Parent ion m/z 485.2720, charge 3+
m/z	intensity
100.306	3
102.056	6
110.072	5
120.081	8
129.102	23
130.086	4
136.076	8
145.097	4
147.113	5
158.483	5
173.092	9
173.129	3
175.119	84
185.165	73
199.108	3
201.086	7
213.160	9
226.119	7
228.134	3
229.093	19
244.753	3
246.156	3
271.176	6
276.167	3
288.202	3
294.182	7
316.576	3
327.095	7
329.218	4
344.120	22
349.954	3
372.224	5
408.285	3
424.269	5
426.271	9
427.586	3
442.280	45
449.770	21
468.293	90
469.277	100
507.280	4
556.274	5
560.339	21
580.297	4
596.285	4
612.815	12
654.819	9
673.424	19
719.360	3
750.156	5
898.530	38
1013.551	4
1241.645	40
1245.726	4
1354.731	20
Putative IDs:
1. VINNDPQIGDKLK: confident
Mods: none | Molecular formula: C63H108N18O21 | Theoretical neutral mass: 1452.7936 Da | Species: Escherichia coli | Neutral mass: 1452.794 Da | Order not shown by the fragments: P6-Q7, G9-L12
Fragment ions:
y1	147.113
y5	560.339
y6	673.424
y8	898.530
y8++	449.770
y9	1013.551
y9++	507.280
y11	1241.645
y12	1354.731
b2	213.160
b5	556.274
y1-H2O	129.102
y1-NH3	130.086
y11-NH3++	612.815
a2	185.165
int. NND	344.120

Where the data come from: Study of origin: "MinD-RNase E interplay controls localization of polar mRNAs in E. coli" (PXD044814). The sample was obtained from Escherichia coli. Sample details: strain: chi1488 (minicell-producing); material: minicells (cell poles); extract: anti-GFP pull-down of MS2-GFP-bound RNA, on-bead tryptic digest. The protease here was trypsin. Instrument of acquisition: Q Exactive Plus. The peak lists were processed by MaxQuant, which moves fragments of known charge to their 1+ m/z.